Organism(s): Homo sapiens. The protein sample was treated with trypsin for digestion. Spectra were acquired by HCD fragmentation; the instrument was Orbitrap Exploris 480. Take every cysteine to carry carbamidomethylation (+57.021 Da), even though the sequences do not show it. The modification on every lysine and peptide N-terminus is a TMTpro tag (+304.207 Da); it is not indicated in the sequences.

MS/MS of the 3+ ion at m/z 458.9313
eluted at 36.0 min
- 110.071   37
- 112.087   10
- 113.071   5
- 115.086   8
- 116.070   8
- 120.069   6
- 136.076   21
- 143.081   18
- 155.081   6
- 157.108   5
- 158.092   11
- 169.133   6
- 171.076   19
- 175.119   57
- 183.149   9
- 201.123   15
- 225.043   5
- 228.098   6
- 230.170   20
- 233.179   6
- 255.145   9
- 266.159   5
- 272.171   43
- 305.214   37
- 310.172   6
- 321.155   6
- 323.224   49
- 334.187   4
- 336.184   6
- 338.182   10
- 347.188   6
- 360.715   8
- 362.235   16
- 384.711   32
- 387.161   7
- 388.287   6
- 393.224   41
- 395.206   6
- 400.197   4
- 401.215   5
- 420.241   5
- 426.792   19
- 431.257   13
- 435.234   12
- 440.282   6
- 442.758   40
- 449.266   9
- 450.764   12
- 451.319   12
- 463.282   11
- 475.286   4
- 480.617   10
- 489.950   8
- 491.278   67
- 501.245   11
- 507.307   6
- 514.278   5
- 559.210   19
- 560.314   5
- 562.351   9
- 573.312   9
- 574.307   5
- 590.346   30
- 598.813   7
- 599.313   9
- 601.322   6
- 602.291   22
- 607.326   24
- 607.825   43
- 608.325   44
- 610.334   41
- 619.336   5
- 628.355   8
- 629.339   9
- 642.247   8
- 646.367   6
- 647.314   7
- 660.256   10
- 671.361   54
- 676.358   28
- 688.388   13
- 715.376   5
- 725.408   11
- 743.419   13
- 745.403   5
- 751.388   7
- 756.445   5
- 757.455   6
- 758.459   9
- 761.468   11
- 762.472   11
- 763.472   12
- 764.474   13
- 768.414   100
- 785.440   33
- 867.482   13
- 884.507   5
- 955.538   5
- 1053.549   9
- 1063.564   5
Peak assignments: 175.119 -> y1+; 272.171 -> y2+; 435.234 -> y3+; 688.388 -> y5+; 785.440 -> y6+; 393.224 -> y6++; 884.507 -> y7+; 442.758 -> y7++; 362.235 -> b1+; 491.278 -> b2+; 590.346 -> b3+; 157.108 -> y1-H2O+; 158.092 -> y1-NH3+; 255.145 -> y2-NH3+; 574.307 -> y4-NH3+; 671.361 -> y5-NH3+; 336.184 -> y5-NH3++; 768.414 -> y6-NH3+; 384.711 -> y6-NH3++; 867.482 -> y7-NH3+; 463.282 -> a2+; 562.351 -> a3+; 514.278 -> int PPRY; 112.087 -> imm(R-NH3); 136.076 -> imm(Y); 305.214 -> cleaved tag
Sequence: GEVPPRYPR
Match probability: 99%
Other contenders: none in contention
Modified residues: only the fixed ones
Elemental formula: C56[13C]7H100N16[15N]2O16
Theoretical neutral mass: 1373.7740 Da
Mass error: -1.4 ppm
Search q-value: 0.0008
Protein match: Hemopexin (HPX, P02790)
Position in protein: 214-222
Taxon: Homo sapiens